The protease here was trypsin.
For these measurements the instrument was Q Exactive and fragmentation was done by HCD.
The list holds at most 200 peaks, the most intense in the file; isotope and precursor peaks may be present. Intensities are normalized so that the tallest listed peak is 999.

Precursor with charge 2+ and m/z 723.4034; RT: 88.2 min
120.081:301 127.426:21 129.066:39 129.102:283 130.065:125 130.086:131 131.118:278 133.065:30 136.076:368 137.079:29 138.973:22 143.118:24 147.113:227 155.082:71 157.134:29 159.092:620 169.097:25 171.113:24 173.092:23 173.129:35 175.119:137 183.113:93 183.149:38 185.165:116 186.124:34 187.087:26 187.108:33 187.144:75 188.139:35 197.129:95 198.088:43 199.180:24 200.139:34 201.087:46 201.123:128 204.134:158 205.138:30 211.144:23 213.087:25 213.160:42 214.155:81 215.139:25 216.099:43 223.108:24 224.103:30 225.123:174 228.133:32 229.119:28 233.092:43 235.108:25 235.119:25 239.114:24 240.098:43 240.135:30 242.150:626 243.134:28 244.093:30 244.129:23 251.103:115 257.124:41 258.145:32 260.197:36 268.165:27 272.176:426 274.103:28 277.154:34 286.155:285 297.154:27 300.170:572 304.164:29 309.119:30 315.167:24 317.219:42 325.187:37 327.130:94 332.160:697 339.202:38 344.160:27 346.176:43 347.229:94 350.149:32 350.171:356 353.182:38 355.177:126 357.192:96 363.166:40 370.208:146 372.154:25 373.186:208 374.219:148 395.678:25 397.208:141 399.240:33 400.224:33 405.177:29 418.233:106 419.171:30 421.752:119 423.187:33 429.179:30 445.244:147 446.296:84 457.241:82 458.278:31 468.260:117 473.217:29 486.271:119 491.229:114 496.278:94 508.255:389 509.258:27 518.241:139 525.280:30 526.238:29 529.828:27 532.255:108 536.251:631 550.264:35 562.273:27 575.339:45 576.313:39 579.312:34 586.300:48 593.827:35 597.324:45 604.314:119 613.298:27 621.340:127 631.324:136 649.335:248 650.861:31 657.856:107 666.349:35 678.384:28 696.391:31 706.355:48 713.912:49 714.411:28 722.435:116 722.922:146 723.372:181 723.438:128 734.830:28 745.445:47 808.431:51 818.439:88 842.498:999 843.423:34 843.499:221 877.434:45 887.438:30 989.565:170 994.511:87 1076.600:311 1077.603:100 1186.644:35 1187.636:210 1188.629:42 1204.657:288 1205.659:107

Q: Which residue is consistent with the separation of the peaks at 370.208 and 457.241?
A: The residue mass of serine (S) is 87.032, which matches the gap of 87.033.

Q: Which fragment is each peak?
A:
y1 +K: 147.11
y3 +TV: 347.23
y4 +V: 446.30
y5 +E: 575.34
y7 +GI: 745.45
y8 +P: 842.50
y8(2+): 421.75
y9 +F: 989.57
y10 +S: 1076.60
y11 +Q: 1204.66
b2 +LQ: 242.15
b3 +Q: 370.21
b4 +S: 457.24
b5 +F: 604.31
y1-H2O: 129.10
y1-NH3: 130.09
y11-H2O: 1186.64
y11-NH3: 1187.64
y11-H2O(2+): 593.83
y12-H2O(2+): 657.86
b2-NH3: 225.12
b3-NH3: 353.18
b5-H2O: 586.30
a2: 214.16
a5: 576.31
PGI internal: 268.17
SFP internal: 332.16
QSF internal: 363.17
PGIE internal: 397.21
PGIEV internal: 496.28
PGIEVT internal: 597.32
imm. F: 120.08
y8 13C: 843.50
y10 13C: 1077.60
y11-NH3 13C: 1188.63
y11 13C: 1205.66

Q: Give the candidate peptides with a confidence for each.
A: LQQSFPGIEVTVK (confidence 0.99)